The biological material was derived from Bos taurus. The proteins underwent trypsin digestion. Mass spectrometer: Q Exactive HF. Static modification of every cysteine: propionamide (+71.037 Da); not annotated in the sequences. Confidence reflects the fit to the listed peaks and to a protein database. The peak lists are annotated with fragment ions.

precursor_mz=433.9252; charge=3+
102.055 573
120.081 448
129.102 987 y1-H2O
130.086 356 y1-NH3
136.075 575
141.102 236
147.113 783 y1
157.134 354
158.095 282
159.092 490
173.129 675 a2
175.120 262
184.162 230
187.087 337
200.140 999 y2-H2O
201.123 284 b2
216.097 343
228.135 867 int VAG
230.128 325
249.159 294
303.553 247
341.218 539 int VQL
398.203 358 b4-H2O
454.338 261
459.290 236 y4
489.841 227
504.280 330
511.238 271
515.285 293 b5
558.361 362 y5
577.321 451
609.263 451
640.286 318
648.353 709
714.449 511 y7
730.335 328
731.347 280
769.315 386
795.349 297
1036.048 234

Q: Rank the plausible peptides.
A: TVSQVAGVVQLAK, secure, 99%

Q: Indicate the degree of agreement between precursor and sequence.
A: Compared with the calculated m/z (433.9259), the error amounts to -1.6 ppm.

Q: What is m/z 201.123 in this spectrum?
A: Identity of m/z 201.123: b2 - the first 2 residues (TV), charge 1+.

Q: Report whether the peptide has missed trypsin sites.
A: None.

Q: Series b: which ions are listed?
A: b2 and b5.